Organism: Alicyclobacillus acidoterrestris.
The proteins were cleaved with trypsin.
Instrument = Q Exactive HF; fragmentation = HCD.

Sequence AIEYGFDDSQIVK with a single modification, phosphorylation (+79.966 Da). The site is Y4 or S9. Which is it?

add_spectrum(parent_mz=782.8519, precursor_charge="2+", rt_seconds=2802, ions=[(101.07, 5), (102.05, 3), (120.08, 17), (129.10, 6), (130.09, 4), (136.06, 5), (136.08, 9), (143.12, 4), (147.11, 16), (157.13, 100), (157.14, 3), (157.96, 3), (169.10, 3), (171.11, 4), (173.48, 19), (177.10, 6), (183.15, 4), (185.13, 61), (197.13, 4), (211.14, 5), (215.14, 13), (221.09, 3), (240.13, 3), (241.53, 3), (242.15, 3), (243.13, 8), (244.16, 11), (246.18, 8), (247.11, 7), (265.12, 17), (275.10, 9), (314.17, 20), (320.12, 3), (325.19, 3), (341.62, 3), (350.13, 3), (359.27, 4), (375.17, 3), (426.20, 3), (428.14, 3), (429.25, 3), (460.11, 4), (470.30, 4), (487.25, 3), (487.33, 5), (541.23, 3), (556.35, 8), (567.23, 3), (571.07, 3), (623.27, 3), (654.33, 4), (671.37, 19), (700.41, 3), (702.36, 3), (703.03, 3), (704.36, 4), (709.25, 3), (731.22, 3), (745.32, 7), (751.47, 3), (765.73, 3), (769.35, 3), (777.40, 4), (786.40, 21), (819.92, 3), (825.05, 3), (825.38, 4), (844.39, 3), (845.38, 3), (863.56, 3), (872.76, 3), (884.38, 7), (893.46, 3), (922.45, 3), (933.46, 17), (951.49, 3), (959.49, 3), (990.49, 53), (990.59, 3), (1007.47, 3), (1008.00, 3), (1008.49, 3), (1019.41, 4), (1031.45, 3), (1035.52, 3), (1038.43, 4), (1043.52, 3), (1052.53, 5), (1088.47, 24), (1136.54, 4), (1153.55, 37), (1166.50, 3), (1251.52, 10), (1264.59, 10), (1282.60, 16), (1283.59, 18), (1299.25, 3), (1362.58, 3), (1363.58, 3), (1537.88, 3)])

Ion(s) y_5 at 654.33, y_7 at 884.38 and y_9 at 1088.47: match for S9, no match for Y4. S9 carries the modification: AIEYGFDDS[+79.9663]QIVK.

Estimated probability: 99%
Labelled peaks: 147.11 = y_1; 246.18 = y_2; 359.27 = y_3; 487.33 = y_4; 654.33 = y_5; 769.35 = y_6; 884.38 = y_7; 1031.45 = y_8; 1088.47 = y_9; 1251.52 = y_10; 185.13 = b_2; 314.17 = b_3; 129.10 = y_1-H2O; 130.09 = y_1-NH3; 470.30 = y_4-NH3; 556.35 = y_5-H3PO4; 671.37 = y_6-H3PO4; 786.40 = y_7-H3PO4; 933.46 = y_8-H3PO4; 990.49 = y_9-H3PO4; 1153.55 = y_10-H3PO4; 1282.60 = y_11-H3PO4; 1362.58 = y_11-H2O; 157.13 = a_2; 215.14 = internal IE-CO; 221.09 = internal YG; 242.15 = internal QI; 243.13 = internal IE; 320.12 = internal GFD; 350.13 = internal EYG; 101.07 = Imm-Q; 102.05 = Imm-E; 120.08 = Imm-F; 136.08 = Imm-Y; 1283.59 = y_11-H3PO4 isotope; 1363.58 = y_11-H2O isotope